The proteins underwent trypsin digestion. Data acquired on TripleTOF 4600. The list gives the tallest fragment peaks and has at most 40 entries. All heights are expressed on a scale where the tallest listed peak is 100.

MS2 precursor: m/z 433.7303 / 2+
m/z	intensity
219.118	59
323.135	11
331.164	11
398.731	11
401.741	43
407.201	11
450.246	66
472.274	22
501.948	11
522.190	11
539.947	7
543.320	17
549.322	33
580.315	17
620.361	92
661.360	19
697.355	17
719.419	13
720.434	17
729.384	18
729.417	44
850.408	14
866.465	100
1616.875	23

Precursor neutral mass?
Take the m/z, subtract 1.00728, multiply what remains by 2, and you get 865.446 Da.

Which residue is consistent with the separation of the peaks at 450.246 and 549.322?
The separation is 99.076, consistent with valine (V) at residue mass 99.068.

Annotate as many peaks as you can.
450.246	y3
549.322	y4
620.361	y5
719.419	y6
219.118	a2

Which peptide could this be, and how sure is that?
M(+15.99)VAVFQR, probability 99%

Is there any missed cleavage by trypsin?
Count: 0.

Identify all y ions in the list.
y3, y4, y5 and y6.

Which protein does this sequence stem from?
Large ribosomal subunit protein uL10m (mrpl10.S, A0A974BS73), residues 93 to 99 (not unique: other genes encoding it, 1).